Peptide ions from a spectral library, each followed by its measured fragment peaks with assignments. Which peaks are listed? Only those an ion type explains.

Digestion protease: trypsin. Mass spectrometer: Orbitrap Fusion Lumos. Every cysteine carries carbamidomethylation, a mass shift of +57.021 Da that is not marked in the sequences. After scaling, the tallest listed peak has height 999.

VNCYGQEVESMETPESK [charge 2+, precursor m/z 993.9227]
102.054 12 imm E
129.102 53 y1-H2O
133.043 198 imm C(cam)
136.075 89 imm Y
147.112 35 y1
186.088 37 int GQ
197.091 40 b2-NH3
199.107 65 int TP
214.118 210 b2
216.133 52 y2-H2O
219.080 28 int SM
227.103 121 int PE
234.144 366 y2
247.085 36 int NC-CO
258.109 36 int QE
275.080 137 int NC
296.105 186 int CY-CO
314.134 76 int PES
315.128 80 int GQE
324.102 59 int CY
345.175 80 y3-H2O
346.154 57 a3
349.149 65 int YGQ
357.125 42 b3-NH3
363.186 59 y3
374.148 306 b3
381.122 75 int CYG
414.197 27 int GQEV
438.144 71 int NCY
442.230 110 y4-H2O
460.239 999 y4
478.195 34 int YGQE
495.168 35 int NCYG
561.287 339 y5
672.316 42 y6-H2O
690.330 99 y6
821.363 113 y7
851.329 33 b7
908.404 213 y8
1019.431 59 y9-H2O
1037.439 186 y9
1136.510 183 y10
1265.558 72 y11
1393.608 47 y12
1450.621 97 y13
Probability: 99%

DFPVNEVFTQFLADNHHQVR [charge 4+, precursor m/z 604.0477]
101.071 93 imm Q
102.055 44 imm E
110.071 90 imm H
120.081 713 imm F
169.134 386 int PV-CO
175.119 208 y1
197.128 154 int PV
212.103 52 int TQ-H2O
230.113 112 int TQ
235.107 999 a2
244.092 131 int NE
263.102 88 b2
274.187 86 y2
311.170 153 int PVN
343.161 150 int VNE
402.244 131 y3
440.214 305 int PVNE
453.220 63 y7++
536.770 60 y9-NH3++
673.834 85 y11-H2O++
674.328 215 y11-NH3++
674.834 242 y11-NH3++ M+1
676.362 129 y5
686.349 99 int PVNEVF
790.409 245 y6
797.899 74 y13-H2O++
801.372 58 b7
856.438 85 y14++
887.426 53 y7-H2O
905.432 259 y7
976.470 473 y8
1089.552 715 y9
1219.601 143 y10-NH3
1236.620 854 y10
1364.681 223 y11
1465.733 276 y12
1612.798 245 y13
Probability: 99%

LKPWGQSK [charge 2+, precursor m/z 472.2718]
129.102 840 y1-H2O
130.086 23 y1-NH3
147.113 54 y1
158.091 10 int GQ-CO
186.087 11 int GQ
216.133 11 y2-H2O
225.159 24 b2-NH3
234.144 29 y2
242.185 59 b2
256.144 24 int PW-CO
284.139 52 int PW
362.200 24 y3
419.224 165 y4
469.218 54 int PWGQ
525.315 12 b4
556.249 21 int PWGQS
605.302 126 y5
684.347 37 y6-H2O
702.355 999 y6
830.446 67 y7
Probability: 99%

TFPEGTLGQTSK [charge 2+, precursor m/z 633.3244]
101.070 22 imm Q
120.081 47 imm F
129.102 49 y1-H2O
147.112 32 y1
199.107 175 int PE-CO
221.128 524 a2
227.102 160 int PE
234.144 37 y2
249.122 62 b2
284.122 44 int PEG
335.190 55 y3
385.171 28 int PEGT
520.269 132 y5
734.400 45 y7
773.413 42 y8-H2O
791.423 483 y8
902.449 70 y9-H2O
920.465 281 y9
999.506 168 y10-H2O
1017.519 999 y10
Probability: 99%